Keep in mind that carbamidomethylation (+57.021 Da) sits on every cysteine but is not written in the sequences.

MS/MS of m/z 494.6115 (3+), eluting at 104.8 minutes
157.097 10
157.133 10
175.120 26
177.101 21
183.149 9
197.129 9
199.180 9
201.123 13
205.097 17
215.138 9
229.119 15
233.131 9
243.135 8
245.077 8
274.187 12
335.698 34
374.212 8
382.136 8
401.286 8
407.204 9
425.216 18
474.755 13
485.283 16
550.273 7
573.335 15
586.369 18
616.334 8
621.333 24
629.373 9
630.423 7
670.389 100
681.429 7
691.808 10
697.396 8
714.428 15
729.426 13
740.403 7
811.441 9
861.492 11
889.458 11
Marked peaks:
175.120	y1
401.286	y3
407.204	b4-H2O
425.216	b4
586.369	y5
621.333	b6
629.373	y11++
697.396	y6-NH3
714.428	y6
861.492	y7
Proposed peptides: {"HSLSPVFQNALIR": "99%"}
Modifications: none
Formula: C67H108N20O18
Precursor mass error: -1.6 ppm
Share of listed intensity explained: 25%
Backbone bonds with an ion: 7 of 12
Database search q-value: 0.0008
Protein: Shikimate dehydrogenase (NADP(+)) (aroE, O67049)
Taxon: Aquifex aeolicus

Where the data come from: Origin (species): Aquifex aeolicus. Sample details: strain: VF5; material: cells; medium: SME mineral medium with thiosulfate under H2/CO2; time: late exponential phase; extract: total protein extract (5% SDS), S-Trap digestion. The proteins were cleaved with trypsin. Spectra were recorded on Q Exactive using HCD fragmentation.